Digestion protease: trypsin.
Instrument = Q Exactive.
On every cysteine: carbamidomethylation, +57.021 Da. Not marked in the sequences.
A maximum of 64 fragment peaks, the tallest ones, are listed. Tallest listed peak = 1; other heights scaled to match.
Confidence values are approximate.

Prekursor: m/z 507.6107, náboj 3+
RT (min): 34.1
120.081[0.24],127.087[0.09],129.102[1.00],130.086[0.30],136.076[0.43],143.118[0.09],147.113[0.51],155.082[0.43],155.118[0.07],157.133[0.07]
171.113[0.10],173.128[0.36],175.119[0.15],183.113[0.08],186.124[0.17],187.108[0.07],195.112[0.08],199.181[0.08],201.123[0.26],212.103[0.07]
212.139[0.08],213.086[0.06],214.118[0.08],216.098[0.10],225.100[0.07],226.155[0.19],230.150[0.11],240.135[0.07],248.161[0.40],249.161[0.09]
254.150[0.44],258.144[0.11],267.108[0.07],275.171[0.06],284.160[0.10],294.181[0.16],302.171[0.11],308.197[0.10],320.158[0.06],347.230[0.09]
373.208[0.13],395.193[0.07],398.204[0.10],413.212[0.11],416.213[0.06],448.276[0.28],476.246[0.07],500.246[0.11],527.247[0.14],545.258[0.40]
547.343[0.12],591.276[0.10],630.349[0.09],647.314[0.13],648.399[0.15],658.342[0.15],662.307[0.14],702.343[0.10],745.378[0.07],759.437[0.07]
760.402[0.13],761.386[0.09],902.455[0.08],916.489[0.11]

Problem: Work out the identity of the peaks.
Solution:
147.113 y1 +K
248.161 y2 +T
347.230 y3 +V
448.276 y4 +T
547.343 y5 +V
648.399 y6 +T
186.124 b2 +KG
416.213 b4 +TE
545.258 b5 +E
658.342 b6 +I
745.378 b7 +S
129.102 y1-H2O
130.086 y1-NH3
230.150 y2-H2O
398.204 b4-H2O
527.247 b5-H2O
630.349 a6
284.160 int TVT-H2O
302.171 int TVT

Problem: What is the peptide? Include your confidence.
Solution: KGTEEISQTVTVTK
Assignment confidence: high
Alternative assignments: none found